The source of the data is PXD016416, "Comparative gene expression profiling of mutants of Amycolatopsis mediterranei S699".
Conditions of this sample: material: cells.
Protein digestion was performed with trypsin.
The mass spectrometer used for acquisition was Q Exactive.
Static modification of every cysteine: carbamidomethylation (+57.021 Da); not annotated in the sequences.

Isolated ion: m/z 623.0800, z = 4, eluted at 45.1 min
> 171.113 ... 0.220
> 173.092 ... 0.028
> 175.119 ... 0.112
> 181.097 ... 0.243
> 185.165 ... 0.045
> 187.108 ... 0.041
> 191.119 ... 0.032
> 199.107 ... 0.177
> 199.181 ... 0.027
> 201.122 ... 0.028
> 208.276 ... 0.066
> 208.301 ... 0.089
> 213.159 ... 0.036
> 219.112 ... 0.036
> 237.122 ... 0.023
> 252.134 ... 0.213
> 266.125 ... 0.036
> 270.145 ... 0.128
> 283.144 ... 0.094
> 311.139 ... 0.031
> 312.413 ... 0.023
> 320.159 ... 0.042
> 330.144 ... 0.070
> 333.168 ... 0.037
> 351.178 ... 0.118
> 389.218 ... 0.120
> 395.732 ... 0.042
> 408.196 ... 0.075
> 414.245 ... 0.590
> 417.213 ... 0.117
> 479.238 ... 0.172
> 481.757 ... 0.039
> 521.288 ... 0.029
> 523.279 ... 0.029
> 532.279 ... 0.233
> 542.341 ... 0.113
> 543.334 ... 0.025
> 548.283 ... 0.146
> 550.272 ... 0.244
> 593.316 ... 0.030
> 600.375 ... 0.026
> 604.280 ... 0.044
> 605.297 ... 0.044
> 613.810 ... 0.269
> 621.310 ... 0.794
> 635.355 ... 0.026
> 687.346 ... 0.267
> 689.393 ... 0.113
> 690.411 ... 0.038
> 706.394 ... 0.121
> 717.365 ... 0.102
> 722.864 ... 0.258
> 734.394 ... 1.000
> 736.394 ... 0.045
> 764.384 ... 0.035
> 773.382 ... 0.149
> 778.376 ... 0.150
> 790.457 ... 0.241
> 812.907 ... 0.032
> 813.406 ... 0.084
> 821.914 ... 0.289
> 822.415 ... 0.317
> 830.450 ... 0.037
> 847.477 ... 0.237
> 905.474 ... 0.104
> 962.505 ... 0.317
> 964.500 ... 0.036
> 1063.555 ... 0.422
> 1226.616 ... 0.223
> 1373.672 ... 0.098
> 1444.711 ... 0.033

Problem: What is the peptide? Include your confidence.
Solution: NVHQAALIPTAFYTGDTFKPAAR [0.99]

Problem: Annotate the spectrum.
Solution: 171.113 = int. PT-CO | 173.092 = int. TA | 175.119 = y_1 | 181.097 = int. PT-H2O | 191.119 = int. AF-CO | 199.107 = int. PT | 219.112 = int. AF | 252.134 = int. PTA-H2O | 266.125 = int. HQ | 270.145 = int. PTA | 283.144 = int. FY-CO | 311.139 = int. FY | 320.159 = int. TAF | 333.168 = b_3-H2O | 351.178 = b_3 | 395.732 = y_7^2 | 408.196 = int. HQAA | 414.245 = y_4 | 417.213 = int. PTAF | 479.238 = b_4 | 481.757 = y_9^2 | 523.279 = y_10-H2O^2 | 532.279 = y_10^2 | 542.341 = y_5 | 548.283 = y_15^3 | 550.272 = b_5 | 593.316 = a_6 | 604.280 = b_6-NH3 | 605.297 = y_11-NH3^2 | 613.810 = y_11^2 | 621.310 = b_6 | 687.346 = y_12^2 | 706.394 = a_7 | 717.365 = b_7-NH3 | 722.864 = y_13^2 | 734.394 = b_7 | 764.384 = y_14-H2O^2 | 773.382 = y_14^2 | 790.457 = y_7 | 812.907 = y_15-H2O^2 | 813.406 = y_15-NH3^2 | 821.914 = y_15^2 | 822.415 = y_15^2 M+1 | 830.450 = b_8-NH3 | 847.477 = b_8 | 962.505 = y_9 | 1063.555 = y_10 | 1226.616 = y_11 | 1373.672 = y_12 | 1444.711 = y_13